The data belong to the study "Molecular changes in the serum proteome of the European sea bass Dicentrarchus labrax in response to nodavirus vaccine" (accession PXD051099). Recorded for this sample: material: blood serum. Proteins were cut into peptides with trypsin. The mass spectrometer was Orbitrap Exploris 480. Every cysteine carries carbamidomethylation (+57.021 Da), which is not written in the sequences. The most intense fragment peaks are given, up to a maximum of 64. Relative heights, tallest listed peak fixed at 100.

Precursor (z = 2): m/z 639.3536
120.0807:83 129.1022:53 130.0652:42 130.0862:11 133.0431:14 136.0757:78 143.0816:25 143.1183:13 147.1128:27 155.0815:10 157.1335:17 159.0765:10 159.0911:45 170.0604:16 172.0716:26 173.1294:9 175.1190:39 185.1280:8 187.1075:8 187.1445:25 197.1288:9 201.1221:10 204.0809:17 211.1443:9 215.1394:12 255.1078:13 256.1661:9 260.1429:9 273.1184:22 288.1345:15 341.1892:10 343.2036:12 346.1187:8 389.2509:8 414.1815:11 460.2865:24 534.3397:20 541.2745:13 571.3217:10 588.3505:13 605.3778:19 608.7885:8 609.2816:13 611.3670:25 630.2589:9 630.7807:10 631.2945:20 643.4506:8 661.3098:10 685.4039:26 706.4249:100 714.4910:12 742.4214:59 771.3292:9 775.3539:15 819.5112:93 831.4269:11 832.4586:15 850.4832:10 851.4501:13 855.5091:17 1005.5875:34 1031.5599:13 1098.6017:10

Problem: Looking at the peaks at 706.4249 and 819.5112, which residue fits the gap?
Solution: It works out to 113.0863, which fits leucine or isoleucine (L/I) (residue mass 113.0841).

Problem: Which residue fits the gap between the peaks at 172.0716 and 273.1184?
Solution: Between the peaks lies a gap of 101.0468, matching threonine (T), for which the residue mass is 101.0477.

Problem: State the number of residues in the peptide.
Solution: A total of 11 residues.

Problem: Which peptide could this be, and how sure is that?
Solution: GNTWLTAFVLR, probability 99%

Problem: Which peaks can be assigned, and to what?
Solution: 175.12 is y1, 534.34 is y4, 605.38 is y5, 706.42 is y6, 819.51 is y7, 1005.59 is y8, 172.07 is b2, 273.12 is b3, 588.35 is y5-NH3, 255.11 is b3-H2O, 120.08 is Imm-F, 159.09 is Imm-W